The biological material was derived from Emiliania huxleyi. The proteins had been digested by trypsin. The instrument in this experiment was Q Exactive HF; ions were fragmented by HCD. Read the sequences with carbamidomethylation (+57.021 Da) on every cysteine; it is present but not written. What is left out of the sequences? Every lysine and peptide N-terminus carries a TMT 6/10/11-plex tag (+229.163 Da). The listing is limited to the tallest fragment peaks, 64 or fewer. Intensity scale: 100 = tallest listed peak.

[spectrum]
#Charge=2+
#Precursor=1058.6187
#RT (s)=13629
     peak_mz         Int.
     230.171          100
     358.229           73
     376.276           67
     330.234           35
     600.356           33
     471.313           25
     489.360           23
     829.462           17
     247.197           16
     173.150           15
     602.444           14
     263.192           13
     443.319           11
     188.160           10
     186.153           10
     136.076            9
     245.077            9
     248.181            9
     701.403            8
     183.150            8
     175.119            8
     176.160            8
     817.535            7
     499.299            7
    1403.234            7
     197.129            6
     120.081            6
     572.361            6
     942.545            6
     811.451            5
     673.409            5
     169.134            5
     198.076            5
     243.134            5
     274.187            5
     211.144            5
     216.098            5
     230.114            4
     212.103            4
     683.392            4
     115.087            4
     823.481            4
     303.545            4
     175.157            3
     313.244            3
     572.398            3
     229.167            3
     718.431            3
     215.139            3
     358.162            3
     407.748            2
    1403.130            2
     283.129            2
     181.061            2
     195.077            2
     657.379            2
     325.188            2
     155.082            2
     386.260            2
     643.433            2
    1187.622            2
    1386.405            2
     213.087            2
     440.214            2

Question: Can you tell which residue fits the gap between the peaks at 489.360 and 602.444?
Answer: A residue mass of 113.084, that of leucine or isoleucine (L/I), matches the observed gap of 113.084.

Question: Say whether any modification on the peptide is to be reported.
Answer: No.

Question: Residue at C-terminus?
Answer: Lysine (K)

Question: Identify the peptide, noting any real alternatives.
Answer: QLETQIDELSQLIK
Posterior probability: 0.99
Other contenders: none in contention

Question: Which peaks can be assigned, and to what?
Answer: 212.103 (internal TQ-H2O); 215.139 (internal LE-CO); 216.098 (internal SQ); 230.114 (internal TQ); 230.171 (cleaved tag); 243.134 (internal LE); 245.077 (internal DE); 330.234 (a1); 358.162 (internal IDE); 358.229 (b1); 376.276 (y1); 443.319 (a2); 471.313 (b2); 489.360 (y2); 572.361 (a3); 600.356 (b3); 602.444 (y3); 673.409 (a4); 683.392 (b4-H2O); 701.403 (b4); 811.451 (b5-H2O); 817.535 (y5); 829.462 (b5); 942.545 (b6)

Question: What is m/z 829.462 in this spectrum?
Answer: The peak at m/z 829.462 is b5: the first 5 residues (QLETQ), charge 1+.